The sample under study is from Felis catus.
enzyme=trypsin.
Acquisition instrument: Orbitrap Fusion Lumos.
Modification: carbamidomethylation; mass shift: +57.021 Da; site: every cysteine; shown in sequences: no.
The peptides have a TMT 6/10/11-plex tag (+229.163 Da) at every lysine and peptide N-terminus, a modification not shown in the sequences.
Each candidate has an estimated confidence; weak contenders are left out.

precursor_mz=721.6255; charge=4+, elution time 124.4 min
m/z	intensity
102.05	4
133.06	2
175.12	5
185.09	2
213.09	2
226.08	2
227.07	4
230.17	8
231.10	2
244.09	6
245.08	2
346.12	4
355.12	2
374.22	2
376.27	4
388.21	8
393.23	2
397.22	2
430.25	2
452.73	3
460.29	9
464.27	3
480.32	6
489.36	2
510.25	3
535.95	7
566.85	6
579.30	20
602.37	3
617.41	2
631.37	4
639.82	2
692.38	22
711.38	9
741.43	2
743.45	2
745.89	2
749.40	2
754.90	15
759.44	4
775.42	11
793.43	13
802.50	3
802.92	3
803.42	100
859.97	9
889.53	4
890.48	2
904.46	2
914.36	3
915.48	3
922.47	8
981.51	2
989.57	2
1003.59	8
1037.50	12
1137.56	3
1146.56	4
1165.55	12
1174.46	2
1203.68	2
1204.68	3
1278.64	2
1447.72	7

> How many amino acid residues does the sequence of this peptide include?
21 residues long.

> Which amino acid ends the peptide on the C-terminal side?
Arginine, i.e. R.

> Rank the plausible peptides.
YADLTEDQLPSCESLKDTIAR
Estimated confidence: secure, 99%

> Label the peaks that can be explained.
immonium E 102.05; y1 175.12; internal PS 185.09; internal TE-H2O 213.09; internal ED-H2O 227.07; cleaved tag 230.17; internal TE 231.10; internal DQ 244.09; internal ED 245.08; internal TED 346.12; b1 393.23; y4 460.29; b2 464.27; y12^3 535.95; y8^2 566.85; b3 579.30; y9^2 631.37; b4 692.38; y10^2 711.38; y11-H2O^2 745.89; y11^2 754.90; b5-H2O 775.42; b5 793.43; y12^2 803.42; y13^2 859.97; b6-H2O 904.46; y14-NH3^2 915.48; b6 922.47; y15^2 981.51; b7 1037.50; a8 1137.56; b16-NH3^2 1146.56; b8 1165.55; b9 1278.64

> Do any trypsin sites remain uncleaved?
After K16; 1 in total.